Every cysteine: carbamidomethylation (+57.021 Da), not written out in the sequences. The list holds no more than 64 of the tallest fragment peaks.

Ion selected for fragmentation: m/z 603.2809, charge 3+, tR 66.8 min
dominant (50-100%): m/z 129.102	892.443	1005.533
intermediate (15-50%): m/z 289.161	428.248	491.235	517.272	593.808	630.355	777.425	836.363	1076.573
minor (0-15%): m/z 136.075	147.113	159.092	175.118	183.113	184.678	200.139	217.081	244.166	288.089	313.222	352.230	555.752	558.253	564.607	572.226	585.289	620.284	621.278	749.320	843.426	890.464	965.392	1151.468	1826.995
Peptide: TGGAEKLWESEEAMNR 99%
Formula: C75H118N22O28S
Error: +0.1 ppm
Matched intensity: 20%
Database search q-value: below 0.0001
Protein match: Short chain dehydrogenase (BATR1942_04800, A0ABN3Z8U5)
Position in protein: 190-205
Organism: Bacillus atrophaeus
Observed mass: 1806.821 Da
Fragment annotation: W immonium (159.09), y1 (175.12), y2 (289.16), y4 (491.24), y5 (620.28), y6 (749.32), y7 (836.36), b8 (843.43), y8 (965.39), y9 (1151.47)
Further peaks fit a co-eluting peptide: KAIDFLVENR/2 at m/z 602.84, with b2 (200.14), b3 (313.22), b4 (428.25), y4 (517.27), y5 (630.36), y6 (777.43), y7 (892.44), y8 (1005.53), y9 (1076.57)

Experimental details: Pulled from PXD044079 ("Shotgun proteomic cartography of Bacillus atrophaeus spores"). Sample species: Bacillus atrophaeus ATCC 9372. Experimental condition: strain: ATCC 9372; material: spores; extract: SDS-PAGE single band, trypsin digest. Digested with trypsin. The spectra were recorded on Q Exactive HF.